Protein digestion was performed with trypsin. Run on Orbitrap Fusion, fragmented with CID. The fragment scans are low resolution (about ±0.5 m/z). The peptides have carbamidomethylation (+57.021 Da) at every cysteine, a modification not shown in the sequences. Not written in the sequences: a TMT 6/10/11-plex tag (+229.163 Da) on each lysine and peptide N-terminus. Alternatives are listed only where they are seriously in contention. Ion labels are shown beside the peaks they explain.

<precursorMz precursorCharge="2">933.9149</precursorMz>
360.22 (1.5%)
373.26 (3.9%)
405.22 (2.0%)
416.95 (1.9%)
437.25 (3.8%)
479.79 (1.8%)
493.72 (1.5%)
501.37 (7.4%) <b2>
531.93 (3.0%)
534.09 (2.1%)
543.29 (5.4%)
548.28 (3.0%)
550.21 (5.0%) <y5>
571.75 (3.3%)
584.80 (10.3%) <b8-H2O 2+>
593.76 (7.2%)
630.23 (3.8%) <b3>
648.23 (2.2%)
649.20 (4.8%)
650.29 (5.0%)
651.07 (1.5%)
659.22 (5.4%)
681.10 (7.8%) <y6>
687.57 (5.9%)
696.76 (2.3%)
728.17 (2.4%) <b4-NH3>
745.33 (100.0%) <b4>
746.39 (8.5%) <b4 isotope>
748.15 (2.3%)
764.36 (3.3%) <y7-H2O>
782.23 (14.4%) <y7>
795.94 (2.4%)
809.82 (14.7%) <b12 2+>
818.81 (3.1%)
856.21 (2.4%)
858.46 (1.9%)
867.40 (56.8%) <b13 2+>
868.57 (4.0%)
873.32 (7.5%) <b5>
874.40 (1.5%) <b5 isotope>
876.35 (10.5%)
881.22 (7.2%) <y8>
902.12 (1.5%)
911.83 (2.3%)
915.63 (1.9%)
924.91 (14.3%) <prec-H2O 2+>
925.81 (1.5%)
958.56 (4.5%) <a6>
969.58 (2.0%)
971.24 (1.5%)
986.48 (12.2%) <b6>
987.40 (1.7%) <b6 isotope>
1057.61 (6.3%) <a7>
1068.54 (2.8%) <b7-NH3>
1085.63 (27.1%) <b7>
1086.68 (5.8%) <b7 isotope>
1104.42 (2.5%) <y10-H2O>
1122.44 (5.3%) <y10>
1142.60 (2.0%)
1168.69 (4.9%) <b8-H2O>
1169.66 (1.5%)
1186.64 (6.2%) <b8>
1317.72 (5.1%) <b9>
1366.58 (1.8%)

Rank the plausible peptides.
RDEDQIVTMGDEDD 0.99

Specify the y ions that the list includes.
y5, y6, y7, y8 and y10.

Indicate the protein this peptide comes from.
Exosome complex exonuclease RRP4 (PAPYR_5667, A0ABQ8UGW2), residues 282 to 295.